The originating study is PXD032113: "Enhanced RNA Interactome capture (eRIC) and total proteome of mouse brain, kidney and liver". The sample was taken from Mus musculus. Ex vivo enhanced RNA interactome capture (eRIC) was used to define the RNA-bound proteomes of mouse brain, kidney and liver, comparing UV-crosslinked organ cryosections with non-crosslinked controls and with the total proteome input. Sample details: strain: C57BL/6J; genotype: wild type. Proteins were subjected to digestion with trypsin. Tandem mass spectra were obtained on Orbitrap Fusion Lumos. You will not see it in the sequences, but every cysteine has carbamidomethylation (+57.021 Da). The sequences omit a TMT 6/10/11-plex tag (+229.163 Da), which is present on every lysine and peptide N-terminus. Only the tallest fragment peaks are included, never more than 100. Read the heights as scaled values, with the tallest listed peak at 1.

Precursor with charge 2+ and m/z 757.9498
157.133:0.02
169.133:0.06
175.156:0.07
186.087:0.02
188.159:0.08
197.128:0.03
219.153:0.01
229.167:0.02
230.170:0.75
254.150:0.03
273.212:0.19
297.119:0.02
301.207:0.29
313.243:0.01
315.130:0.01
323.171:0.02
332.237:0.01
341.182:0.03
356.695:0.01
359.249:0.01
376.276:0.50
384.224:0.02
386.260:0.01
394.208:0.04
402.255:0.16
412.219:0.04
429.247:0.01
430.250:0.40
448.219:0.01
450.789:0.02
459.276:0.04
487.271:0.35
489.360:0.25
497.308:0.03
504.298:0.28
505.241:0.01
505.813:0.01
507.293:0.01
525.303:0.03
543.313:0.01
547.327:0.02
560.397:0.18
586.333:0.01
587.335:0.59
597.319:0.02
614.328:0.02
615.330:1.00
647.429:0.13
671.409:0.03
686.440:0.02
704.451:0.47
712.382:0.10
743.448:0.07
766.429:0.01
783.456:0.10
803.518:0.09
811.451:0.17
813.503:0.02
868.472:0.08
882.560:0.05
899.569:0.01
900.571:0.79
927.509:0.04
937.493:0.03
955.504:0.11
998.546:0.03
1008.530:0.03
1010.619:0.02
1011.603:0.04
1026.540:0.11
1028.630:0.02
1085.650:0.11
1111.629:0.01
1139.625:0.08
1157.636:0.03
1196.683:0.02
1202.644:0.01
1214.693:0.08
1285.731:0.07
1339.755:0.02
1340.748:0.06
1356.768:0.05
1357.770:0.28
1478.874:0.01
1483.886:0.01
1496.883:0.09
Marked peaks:
- internal PV-CO, 169.133
- internal GQ, 186.087
- internal PV, 197.128
- cleaved tag, 230.170
- internal PVG, 254.150
- a1, 273.212
- internal EGQ-H2O, 297.119
- b1, 301.207
- internal EGQ, 315.130
- internal PVGS, 341.182
- y1-NH3, 359.249
- y1, 376.276
- a2, 402.255
- internal PVGSA, 412.219
- b2, 430.250
- y7(2+), 450.789
- a3, 459.276
- b3, 487.271
- y2, 489.360
- y8-H2O(2+), 505.813
- internal PVGSAL, 525.303
- y3, 560.397
- a4, 587.335
- b4-H2O, 597.319
- b4, 615.330
- y4, 647.429
- y5-H2O, 686.440
- y5, 704.451
- b5, 712.382
- a6, 783.456
- y6, 803.518
- b6, 811.451
- b7, 868.472
- y7-H2O, 882.560
- y7, 900.571
- a8, 927.509
- b8-H2O, 937.493
- b8, 955.504
- a9, 998.546
- b9-H2O, 1008.530
- y8-H2O, 1010.619
- y8-NH3, 1011.603
- b9, 1026.540
- y8, 1028.630
- y9, 1085.650
- a10, 1111.629
- b10, 1139.625
- y10-H2O, 1196.683
- y10, 1214.693
First choice: AEGQPVGSALK
Estimated probability: 0.99
Formula: C61[13C]8H117N15[15N]2O20
Error: -1.3 ppm
Share of listed intensity explained: 83%
Bond coverage: 10 of 10
Protein match: Leucine-rich PPR motif-containing protein, mitochondrial (Lrpprc, Q6PB66)
Protein's organism: Mus musculus
Stretches of unproven order: none